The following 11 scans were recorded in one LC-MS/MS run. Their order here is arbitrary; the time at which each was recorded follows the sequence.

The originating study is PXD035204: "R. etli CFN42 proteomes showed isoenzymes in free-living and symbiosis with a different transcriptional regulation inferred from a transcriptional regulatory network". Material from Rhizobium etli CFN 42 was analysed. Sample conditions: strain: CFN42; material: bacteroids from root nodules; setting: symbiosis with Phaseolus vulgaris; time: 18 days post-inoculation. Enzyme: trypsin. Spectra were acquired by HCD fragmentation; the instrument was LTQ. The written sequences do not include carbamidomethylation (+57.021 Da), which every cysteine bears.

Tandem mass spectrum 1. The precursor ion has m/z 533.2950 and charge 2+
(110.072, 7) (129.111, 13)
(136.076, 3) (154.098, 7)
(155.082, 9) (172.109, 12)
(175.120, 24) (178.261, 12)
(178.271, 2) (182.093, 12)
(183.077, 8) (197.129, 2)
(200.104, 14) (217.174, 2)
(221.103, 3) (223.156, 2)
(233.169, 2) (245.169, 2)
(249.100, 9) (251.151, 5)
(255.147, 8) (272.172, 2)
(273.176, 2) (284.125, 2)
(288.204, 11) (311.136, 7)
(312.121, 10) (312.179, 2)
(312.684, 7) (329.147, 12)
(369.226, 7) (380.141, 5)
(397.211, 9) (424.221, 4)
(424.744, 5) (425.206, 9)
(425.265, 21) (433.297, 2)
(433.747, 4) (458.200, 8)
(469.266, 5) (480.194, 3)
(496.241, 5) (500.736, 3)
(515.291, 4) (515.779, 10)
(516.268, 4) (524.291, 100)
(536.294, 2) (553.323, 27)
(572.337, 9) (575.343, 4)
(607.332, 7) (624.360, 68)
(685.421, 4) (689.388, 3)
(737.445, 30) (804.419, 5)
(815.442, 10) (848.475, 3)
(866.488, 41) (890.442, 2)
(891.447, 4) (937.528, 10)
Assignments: {"110.072": "immonium H", "172.109": "a2", "175.120": "y1", "182.093": "b2-H2O", "183.077": "b2-NH3", "200.104": "b2", "223.156": "int HL-CO", "251.151": "int HL", "288.204": "y2", "311.136": "b3-H2O", "312.121": "b3-NH3", "312.684": "y5^2", "329.147": "b3", "369.226": "y6^2", "424.221": "b4-H2O", "424.744": "y7-H2O^2", "425.206": "b4-NH3", "425.265": "y3", "433.747": "y7^2", "469.266": "y8^2", "496.241": "b5-NH3", "524.291": "precursor-H2O^2", "536.294": "y4-NH3", "553.323": "y4", "607.332": "y5-NH3", "624.360": "y5", "737.445": "y6", "848.475": "y7-H2O", "866.488": "y7", "937.528": "y8"}
Candidate: QAEIAQHLR
ID confidence: 0.99
Retention time: 37.3 min

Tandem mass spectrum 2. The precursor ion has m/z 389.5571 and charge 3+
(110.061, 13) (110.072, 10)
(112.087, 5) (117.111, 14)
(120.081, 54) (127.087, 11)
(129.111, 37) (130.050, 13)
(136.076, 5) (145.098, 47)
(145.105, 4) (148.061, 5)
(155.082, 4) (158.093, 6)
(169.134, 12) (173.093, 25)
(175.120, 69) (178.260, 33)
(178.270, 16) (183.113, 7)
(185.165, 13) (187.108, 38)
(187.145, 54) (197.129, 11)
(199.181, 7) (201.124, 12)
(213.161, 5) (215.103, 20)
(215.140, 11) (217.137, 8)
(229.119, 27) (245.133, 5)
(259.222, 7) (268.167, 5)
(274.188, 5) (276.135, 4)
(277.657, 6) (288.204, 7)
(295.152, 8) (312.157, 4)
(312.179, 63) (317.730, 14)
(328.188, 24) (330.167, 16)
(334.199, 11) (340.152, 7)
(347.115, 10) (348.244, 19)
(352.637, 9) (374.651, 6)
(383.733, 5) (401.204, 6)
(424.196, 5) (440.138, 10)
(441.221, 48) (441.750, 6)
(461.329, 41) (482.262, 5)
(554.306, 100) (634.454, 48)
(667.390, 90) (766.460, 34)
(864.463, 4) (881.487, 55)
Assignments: {"110.072": "immonium H", "112.087": "immonium R-NH3", "145.098": "a2", "155.082": "b2-H2O", "158.093": "y1-NH3", "173.093": "b2", "175.120": "y1", "185.165": "int VL-CO", "187.108": "int DV-CO", "187.145": "int TL-CO", "197.129": "int TL-H2O", "201.124": "int LD-CO", "213.161": "int VL", "215.103": "int DV", "215.140": "int TL", "229.119": "int LD", "268.167": "b3-H2O", "277.657": "y4^2", "295.152": "y2-NH3", "312.157": "int TLD-H2O", "312.179": "y2", "328.188": "int LDV", "330.167": "int TLD", "334.199": "y5^2", "383.733": "y6^2", "401.204": "b4", "424.196": "y3-NH3", "441.221": "y3", "482.262": "b5-H2O", "554.306": "y4", "667.390": "y5", "766.460": "y6", "864.463": "y7-NH3", "881.487": "y7"}
Candidate: ATLDVLLEHR
ID confidence: 0.99
Retention time: 97.6 min

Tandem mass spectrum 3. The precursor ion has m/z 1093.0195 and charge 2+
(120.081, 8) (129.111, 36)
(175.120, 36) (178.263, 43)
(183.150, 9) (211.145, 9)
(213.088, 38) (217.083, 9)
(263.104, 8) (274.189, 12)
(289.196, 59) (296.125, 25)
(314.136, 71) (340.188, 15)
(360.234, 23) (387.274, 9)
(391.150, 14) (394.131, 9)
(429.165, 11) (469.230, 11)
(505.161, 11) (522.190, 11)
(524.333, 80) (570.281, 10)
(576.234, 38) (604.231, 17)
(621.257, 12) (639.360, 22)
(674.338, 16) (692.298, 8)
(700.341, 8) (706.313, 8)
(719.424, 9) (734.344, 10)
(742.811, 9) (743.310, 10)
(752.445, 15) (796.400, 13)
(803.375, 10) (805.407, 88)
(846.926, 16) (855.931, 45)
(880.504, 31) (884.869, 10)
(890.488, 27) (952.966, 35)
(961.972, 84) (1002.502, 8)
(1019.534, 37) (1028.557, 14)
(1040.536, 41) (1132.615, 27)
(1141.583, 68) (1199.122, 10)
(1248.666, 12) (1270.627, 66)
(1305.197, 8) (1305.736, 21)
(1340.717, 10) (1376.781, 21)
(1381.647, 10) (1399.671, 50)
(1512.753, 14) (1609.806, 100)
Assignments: {"120.081": "immonium F", "175.120": "y1", "183.150": "int PL-CO", "211.145": "int PL", "213.088": "int DP", "217.083": "int DT", "263.104": "b2", "274.189": "y2", "296.125": "int PDT-H2O", "314.136": "int PDT", "340.188": "int PLE", "387.274": "y3", "429.165": "int DPDT", "469.230": "int PLEE", "524.333": "y4", "570.281": "int PLEET", "576.234": "b5", "639.360": "y5", "700.341": "y12^2", "752.445": "y6", "796.400": "y14-H2O^2", "805.407": "y14^2", "846.926": "y15-H2O^2", "855.931": "y15^2", "880.504": "y8", "952.966": "y17-H2O^2", "961.972": "y17^2", "1040.536": "y9", "1141.583": "y10", "1270.627": "y11", "1381.647": "y12-H2O", "1399.671": "y12", "1512.753": "y13", "1609.806": "y14"}
Candidate: FDPDTPLEETCGALDHIVR
ID confidence: 0.99
Retention time: 153.5 min

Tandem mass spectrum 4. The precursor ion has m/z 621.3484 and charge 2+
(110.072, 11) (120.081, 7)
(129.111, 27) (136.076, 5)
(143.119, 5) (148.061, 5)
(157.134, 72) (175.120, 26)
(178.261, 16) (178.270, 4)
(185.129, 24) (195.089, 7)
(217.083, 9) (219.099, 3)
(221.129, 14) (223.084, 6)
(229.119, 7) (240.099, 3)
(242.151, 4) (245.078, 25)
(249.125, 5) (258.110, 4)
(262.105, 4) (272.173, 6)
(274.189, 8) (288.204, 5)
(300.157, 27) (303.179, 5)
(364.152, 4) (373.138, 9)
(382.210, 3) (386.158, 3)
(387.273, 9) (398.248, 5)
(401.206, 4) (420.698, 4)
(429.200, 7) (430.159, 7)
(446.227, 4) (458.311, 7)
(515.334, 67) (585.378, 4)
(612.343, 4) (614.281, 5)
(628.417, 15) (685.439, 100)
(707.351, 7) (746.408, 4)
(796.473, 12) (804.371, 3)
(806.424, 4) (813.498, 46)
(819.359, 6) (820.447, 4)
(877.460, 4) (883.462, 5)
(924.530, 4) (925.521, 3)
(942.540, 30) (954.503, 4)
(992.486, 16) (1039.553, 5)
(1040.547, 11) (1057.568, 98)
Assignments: {"157.134": "a2", "175.120": "y1", "185.129": "b2", "217.083": "int DE-CO", "229.119": "int ID", "240.099": "int EQ-H2O", "242.151": "int IGA", "245.078": "int DE", "258.110": "int EQ", "274.189": "y2", "300.157": "b3", "373.138": "int DEQ", "387.273": "y3", "401.206": "a4", "429.200": "b4", "430.159": "int DEQG", "458.311": "y4", "515.334": "y5", "612.343": "precursor-H2O^2", "614.281": "b6", "628.417": "y6", "685.439": "y7", "796.473": "y8-NH3", "813.498": "y8", "924.530": "y9-H2O", "925.521": "y9-NH3", "942.540": "y9", "1039.553": "y10-H2O", "1040.547": "y10-NH3", "1057.568": "y10"}
Candidate: AIDEQGIGAIVR
ID confidence: 0.99
Retention time: 103.3 min

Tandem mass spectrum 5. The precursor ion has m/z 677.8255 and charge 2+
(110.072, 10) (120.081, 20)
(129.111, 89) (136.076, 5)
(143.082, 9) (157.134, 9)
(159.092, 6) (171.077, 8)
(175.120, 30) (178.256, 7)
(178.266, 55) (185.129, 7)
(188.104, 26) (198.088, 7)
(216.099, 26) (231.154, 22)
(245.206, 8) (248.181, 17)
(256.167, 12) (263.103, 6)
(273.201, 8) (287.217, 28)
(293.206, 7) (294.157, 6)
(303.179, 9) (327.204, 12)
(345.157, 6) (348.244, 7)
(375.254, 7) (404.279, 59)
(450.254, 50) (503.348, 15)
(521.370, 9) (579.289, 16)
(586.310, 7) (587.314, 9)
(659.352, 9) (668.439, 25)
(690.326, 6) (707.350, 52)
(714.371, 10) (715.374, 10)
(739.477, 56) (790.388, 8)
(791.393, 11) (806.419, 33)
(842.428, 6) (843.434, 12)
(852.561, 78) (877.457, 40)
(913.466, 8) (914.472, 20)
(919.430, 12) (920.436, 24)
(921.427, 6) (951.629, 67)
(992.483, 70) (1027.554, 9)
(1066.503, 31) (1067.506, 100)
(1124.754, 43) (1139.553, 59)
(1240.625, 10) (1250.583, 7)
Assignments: {"120.081": "immonium F", "175.120": "y1", "188.104": "a2", "198.088": "b2-H2O", "216.099": "b2", "303.179": "y3", "345.157": "b3-H2O", "579.289": "y5", "690.326": "y6-NH3", "707.350": "y6", "806.419": "y7", "877.457": "y8", "992.483": "y9", "1139.553": "y10"}
Candidate: NTFDAVQEFGAR
ID confidence: 0.99
Retention time: 110.5 min

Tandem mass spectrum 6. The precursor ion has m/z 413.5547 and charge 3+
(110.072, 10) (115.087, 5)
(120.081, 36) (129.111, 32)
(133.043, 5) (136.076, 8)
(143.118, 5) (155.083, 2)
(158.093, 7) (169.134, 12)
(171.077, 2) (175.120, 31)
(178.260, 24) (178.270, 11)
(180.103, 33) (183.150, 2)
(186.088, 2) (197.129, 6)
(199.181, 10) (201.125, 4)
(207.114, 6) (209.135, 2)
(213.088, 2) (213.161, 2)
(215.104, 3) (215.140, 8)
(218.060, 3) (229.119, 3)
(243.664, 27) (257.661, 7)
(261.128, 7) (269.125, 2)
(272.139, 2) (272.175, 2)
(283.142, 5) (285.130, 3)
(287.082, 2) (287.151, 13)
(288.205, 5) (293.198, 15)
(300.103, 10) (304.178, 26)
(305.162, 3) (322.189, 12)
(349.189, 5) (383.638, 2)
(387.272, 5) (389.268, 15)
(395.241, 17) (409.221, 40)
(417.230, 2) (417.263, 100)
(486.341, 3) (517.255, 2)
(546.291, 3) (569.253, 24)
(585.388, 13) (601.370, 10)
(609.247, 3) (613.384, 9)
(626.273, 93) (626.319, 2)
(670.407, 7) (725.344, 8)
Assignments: {"120.081": "immonium F", "133.043": "immonium C(cam)", "158.093": "y1-NH3", "169.134": "int PV-CO", "175.120": "y1", "197.129": "int PV", "209.135": "b3^2", "218.060": "int GC", "257.661": "b4^2", "285.130": "y4^2", "287.151": "b2-NH3", "304.178": "b2", "305.162": "y2-NH3", "322.189": "y2", "389.268": "a3", "409.221": "y3", "417.263": "b3", "546.291": "y9^2", "569.253": "y4", "585.388": "a5", "609.247": "y5-NH3", "613.384": "b5", "626.273": "y5", "670.407": "b6", "725.344": "y6"}
Candidate: FRLPVGCSFR
ID confidence: 0.99
Retention time: 98.3 min

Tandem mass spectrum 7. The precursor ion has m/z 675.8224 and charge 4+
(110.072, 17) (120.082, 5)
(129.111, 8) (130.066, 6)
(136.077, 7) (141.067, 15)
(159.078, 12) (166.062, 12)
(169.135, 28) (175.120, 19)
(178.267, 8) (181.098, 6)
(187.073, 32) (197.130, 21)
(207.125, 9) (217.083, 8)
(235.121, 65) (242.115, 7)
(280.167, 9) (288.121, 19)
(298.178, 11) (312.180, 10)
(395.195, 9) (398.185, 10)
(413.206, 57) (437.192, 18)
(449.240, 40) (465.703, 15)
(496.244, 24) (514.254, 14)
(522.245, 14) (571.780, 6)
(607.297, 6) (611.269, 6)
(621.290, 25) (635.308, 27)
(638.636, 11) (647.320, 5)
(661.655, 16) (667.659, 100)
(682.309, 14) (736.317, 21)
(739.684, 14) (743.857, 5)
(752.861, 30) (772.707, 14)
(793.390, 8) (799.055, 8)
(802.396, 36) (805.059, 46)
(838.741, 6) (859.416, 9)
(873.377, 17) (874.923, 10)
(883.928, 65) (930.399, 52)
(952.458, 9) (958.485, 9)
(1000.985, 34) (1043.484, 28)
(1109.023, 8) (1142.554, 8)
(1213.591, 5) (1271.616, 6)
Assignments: {"110.072": "immonium H", "120.082": "immonium F", "136.077": "immonium Y", "159.078": "a2", "169.135": "int PV-CO", "175.120": "y1", "187.073": "b2", "197.130": "int PV", "207.125": "int PH-CO", "217.083": "int DT", "235.121": "int PH", "280.167": "int TPV-H2O", "288.121": "b3", "298.178": "int TPV", "312.180": "y2", "398.185": "int PHY", "413.206": "int DTPV", "437.192": "y7^2", "449.240": "y3", "465.703": "y8^2", "522.245": "y9^2", "571.780": "y10^2", "607.297": "y11^2", "621.290": "y5", "635.308": "y17^3", "647.320": "int PVTDPH", "667.659": "y18^3", "682.309": "b7-H2O", "736.317": "y6", "739.684": "y20^3", "743.857": "y14-H2O^2", "752.861": "y14^2", "772.707": "y21^3", "793.390": "y15-H2O^2", "802.396": "y15^2", "805.059": "y22^3", "838.741": "y23^3", "873.377": "y7", "874.923": "y16-H2O^2", "883.928": "y16^2", "930.399": "y8", "952.458": "y17^2", "1000.985": "y18^2", "1043.484": "y9", "1109.023": "y20^2", "1142.554": "y10", "1213.591": "y11"}
Candidate: ADTPVTDPHYVGSFAVLGHDGDHHR
ID confidence: 0.99
Retention time: 142.8 min

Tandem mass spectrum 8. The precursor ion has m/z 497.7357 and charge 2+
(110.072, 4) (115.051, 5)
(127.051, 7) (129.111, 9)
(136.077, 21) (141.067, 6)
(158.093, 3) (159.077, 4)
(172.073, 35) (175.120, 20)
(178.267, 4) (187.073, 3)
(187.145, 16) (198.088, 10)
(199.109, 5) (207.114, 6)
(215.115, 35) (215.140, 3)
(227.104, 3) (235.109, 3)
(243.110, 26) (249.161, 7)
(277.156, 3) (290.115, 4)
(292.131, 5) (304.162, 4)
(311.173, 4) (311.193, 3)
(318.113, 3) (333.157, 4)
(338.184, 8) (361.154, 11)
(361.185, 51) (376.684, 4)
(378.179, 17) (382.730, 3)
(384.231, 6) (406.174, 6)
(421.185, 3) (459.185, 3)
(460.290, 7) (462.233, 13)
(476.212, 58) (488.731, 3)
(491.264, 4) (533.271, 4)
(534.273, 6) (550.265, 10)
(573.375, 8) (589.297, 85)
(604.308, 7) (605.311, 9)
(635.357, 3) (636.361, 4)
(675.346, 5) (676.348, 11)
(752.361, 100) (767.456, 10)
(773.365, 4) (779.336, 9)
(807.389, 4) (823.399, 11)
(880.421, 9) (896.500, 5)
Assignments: {"115.051": "b2", "136.077": "immonium Y", "158.093": "y1-NH3", "172.073": "b3", "175.120": "y1", "207.114": "int AY-CO", "215.115": "a4", "235.109": "int AY", "243.110": "b4", "249.161": "int YL-CO", "277.156": "int YL", "292.131": "int GAY", "304.162": "y2", "361.185": "y3", "376.684": "y6^2", "378.179": "a5", "406.174": "b5", "459.185": "y4-NH3", "476.212": "y4", "488.731": "precursor-H2O^2", "589.297": "y5", "752.361": "y6", "823.399": "y7", "880.421": "y8"}
Candidate: GGGAYLDGER
ID confidence: 0.99
Further peaks fit a co-eluting peptide: DAMAAAASER (2+), giving b2 187.073, b3 318.113, y4 462.233, y5 533.271, y6 604.308, y7 675.346
Retention time: 41.7 min

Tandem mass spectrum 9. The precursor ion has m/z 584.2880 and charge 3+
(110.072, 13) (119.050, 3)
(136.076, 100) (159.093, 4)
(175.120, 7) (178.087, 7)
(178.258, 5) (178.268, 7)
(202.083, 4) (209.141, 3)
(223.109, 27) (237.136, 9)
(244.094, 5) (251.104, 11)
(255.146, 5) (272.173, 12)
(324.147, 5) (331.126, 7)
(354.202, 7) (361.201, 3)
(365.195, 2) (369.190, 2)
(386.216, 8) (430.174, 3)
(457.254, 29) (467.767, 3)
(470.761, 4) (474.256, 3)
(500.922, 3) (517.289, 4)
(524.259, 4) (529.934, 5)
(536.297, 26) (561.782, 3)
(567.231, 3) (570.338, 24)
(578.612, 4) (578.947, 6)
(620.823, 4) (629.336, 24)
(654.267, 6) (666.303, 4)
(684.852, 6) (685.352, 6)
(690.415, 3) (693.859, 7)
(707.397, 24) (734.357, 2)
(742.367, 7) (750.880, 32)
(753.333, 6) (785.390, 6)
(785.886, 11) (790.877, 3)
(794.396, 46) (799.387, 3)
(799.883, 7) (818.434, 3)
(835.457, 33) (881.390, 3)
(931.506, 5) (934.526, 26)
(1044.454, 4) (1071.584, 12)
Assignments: {"110.072": "immonium H", "136.076": "immonium Y", "159.093": "immonium W", "175.120": "y1", "202.083": "int SN", "209.141": "int HV-CO", "223.109": "a2", "237.136": "int HV", "244.094": "int NE", "251.104": "b2", "255.146": "y2-NH3", "272.173": "y2", "324.147": "int WH", "331.126": "int SNE", "354.202": "y6^2", "365.195": "int HVQ", "369.190": "y3-NH3", "386.216": "y3", "430.174": "int NEW", "457.254": "y4", "467.767": "y8^2", "500.922": "y12^3", "529.934": "y13^3", "536.297": "y9^2", "567.231": "int NEWH", "570.338": "y5", "578.612": "precursor-NH3^3", "578.947": "precursor-NH3^3 M+1", "620.823": "y10-NH3^2", "629.336": "y10^2", "684.852": "y11-H2O^2", "685.352": "y11-NH3^2", "693.859": "y11^2", "707.397": "y6", "742.367": "y12-NH3^2", "750.880": "y12^2", "785.390": "y13-H2O^2", "785.886": "y13-NH3^2", "794.396": "y13^2", "818.434": "y7-NH3", "835.457": "y7", "934.526": "y8", "1044.454": "b8", "1071.584": "y9"}
Candidate: YSNEWHVQHLANPR
ID confidence: 0.99
Retention time: 58.4 min

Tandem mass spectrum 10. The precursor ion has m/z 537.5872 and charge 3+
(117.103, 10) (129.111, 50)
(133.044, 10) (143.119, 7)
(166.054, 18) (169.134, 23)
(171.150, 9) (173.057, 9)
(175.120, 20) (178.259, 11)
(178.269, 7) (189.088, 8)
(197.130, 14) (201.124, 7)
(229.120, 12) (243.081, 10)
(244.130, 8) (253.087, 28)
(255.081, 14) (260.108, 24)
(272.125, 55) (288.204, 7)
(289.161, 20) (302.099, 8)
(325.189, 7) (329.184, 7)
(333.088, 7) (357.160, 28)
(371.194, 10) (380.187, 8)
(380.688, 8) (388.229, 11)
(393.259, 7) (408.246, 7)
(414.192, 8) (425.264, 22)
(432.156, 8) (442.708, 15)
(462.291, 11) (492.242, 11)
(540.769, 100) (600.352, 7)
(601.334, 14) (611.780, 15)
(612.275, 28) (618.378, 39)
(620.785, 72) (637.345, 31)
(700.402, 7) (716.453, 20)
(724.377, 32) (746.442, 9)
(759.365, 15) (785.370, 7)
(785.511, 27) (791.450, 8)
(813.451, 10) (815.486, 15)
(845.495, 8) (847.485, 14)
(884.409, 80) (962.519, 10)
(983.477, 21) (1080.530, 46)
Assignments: {"133.044": "immonium C(cam)", "169.134": "int PV-CO", "173.057": "b2", "175.120": "y1", "197.130": "int PV", "244.130": "a3", "260.108": "int VC", "272.125": "b3", "288.204": "y2", "357.160": "int VCP", "371.194": "b4", "425.264": "y3", "442.708": "y7^2", "492.242": "y8^2", "540.769": "y9^2", "611.780": "y10-H2O^2", "612.275": "y10-NH3^2", "620.785": "y10^2", "637.345": "y5", "724.377": "y6", "884.409": "y7", "983.477": "y8", "1080.530": "y9"}
Candidate: GDVVCPVCSPDHLR
ID confidence: 0.99
Retention time: 70.2 min

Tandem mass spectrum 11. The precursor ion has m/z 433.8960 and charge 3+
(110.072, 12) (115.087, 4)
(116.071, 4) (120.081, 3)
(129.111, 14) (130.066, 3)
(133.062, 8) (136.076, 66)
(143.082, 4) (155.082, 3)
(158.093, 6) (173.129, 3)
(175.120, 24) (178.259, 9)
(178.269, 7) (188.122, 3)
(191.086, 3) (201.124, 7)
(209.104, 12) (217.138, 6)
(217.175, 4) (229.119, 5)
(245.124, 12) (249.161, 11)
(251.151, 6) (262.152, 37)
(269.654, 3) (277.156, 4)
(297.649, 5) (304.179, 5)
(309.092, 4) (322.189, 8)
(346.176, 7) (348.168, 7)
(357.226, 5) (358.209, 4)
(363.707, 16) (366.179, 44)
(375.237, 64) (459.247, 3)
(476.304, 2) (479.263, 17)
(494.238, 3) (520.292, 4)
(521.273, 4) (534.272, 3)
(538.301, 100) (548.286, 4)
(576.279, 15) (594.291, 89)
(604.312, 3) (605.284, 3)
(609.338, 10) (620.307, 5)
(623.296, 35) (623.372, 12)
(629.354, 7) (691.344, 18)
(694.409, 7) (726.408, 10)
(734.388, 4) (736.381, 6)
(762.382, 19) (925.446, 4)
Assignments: {"110.072": "immonium H", "136.076": "immonium Y", "158.093": "y1-NH3", "175.120": "y1", "188.122": "y3^2", "201.124": "a2", "229.119": "b2", "245.124": "y2-NH3", "249.161": "int YL-CO", "251.151": "int LH", "262.152": "y2", "269.654": "y4^2", "277.156": "int YL", "297.649": "b5^2", "346.176": "b6^2", "348.168": "b3-H2O", "357.226": "y3-H2O", "358.209": "y3-NH3", "366.179": "b3", "375.237": "y3", "459.247": "y8-NH3^2", "479.263": "b4", "520.292": "y4-H2O", "521.273": "y4-NH3", "538.301": "y4", "576.279": "b5-H2O", "594.291": "b5", "609.338": "y5", "691.344": "b6", "734.388": "a7", "762.382": "b7", "925.446": "b8"}
Candidate: DLHLDPAYLSR
ID confidence: 0.99
Retention time: 110.1 min